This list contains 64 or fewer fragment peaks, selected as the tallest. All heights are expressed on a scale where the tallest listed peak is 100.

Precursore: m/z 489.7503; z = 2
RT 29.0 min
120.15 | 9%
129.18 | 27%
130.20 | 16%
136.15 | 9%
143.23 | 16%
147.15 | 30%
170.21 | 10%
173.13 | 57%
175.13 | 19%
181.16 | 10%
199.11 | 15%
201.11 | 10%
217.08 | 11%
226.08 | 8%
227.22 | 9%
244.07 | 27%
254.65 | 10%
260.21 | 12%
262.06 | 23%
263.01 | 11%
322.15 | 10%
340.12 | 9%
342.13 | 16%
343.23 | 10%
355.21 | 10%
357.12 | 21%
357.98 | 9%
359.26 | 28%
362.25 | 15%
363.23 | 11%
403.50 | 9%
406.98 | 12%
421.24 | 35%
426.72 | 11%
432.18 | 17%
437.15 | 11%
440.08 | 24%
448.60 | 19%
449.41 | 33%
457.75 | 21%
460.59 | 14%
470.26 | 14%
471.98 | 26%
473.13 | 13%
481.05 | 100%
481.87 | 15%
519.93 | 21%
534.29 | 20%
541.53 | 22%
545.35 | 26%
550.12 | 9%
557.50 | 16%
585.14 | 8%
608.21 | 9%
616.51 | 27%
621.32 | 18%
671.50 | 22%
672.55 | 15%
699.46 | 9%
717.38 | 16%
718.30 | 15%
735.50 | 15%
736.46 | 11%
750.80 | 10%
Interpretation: M[+15.9949]NTAADVLK
Reliability: 99%
Modified residues: oxidation on M1
Molecular formula: C40H71N11O15S
Error: +0.9 ppm
Matched intensity: 27%
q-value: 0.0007
Protein: Glutamine synthetase (glnA, A0A1S1P5A7)
Residues: 1-9
Taxon: Methylorubrum extorquens
Fragment annotation:
y1: 147.15
y2: 260.21
y3: 359.26
y5: 545.35
y6: 616.51
y7: 717.38
b2: 262.06
y7-H2O: 699.46
b2-H2O: 244.07
a1: 120.15
prec-H2O^2: 481.05

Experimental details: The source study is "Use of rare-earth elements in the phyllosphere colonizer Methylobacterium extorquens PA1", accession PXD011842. This one is from Methylorubrum extorquens PA1. The sample: strain: PA1; material: bacterial cells; setting: in planta (Arabidopsis thaliana phyllosphere). The protein sample was treated with trypsin for digestion. Tandem mass spectra were obtained on Orbitrap Fusion by means of HCD fragmentation. Fragment masses are of low resolution, good to about 0.5 m/z.